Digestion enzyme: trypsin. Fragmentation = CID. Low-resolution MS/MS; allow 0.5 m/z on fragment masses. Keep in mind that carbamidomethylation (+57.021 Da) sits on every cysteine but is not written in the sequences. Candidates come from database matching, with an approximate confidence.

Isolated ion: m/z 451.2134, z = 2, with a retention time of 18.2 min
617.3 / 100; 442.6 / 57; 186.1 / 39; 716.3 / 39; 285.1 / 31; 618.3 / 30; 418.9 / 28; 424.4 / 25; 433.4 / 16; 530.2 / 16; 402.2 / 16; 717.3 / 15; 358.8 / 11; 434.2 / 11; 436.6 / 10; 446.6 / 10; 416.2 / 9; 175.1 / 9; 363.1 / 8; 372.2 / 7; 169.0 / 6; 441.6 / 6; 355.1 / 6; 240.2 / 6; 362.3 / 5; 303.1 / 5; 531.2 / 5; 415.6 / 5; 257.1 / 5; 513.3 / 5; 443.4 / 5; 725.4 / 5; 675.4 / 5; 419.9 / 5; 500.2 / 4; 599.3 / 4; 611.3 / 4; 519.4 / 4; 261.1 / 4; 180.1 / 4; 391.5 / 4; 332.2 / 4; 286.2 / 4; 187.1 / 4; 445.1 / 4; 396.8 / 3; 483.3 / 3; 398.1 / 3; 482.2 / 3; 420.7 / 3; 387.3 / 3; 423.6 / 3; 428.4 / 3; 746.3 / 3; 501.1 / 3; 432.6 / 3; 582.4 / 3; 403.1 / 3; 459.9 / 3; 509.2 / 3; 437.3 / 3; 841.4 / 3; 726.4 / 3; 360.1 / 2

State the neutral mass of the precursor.
The neutral mass is 900.412 Da, from (m/z − 1.00728) × 2.

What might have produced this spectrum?
ANVSQVM[Oxidation]H
Confidence: very high, 99%

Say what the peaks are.
169.0 (b2-NH3), 186.1 (b2), 257.1 (a3), 285.1 (b3), 303.1 (y2), 355.1 (b4-NH3), 358.8 (y6^2+), 372.2 (b4), 402.2 (y3), 403.1 (y3 isotope), 442.6 (p-H2O^2+), 482.2 (b5-H2O), 483.3 (b5-NH3), 500.2 (b5), 530.2 (y4), 531.2 (y4 isotope), 582.4 (b6-NH3), 617.3 (y5), 618.3 (y5 isotope), 716.3 (y6), 717.3 (y6 isotope), 746.3 (b7)

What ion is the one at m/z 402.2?
The peak at m/z 402.2 belongs to y3, i.e. the last 3 residues (VMH), charge 1+.

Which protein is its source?
Ribose-phosphate pyrophosphokinase (prs, P0A719), residues 199 to 206.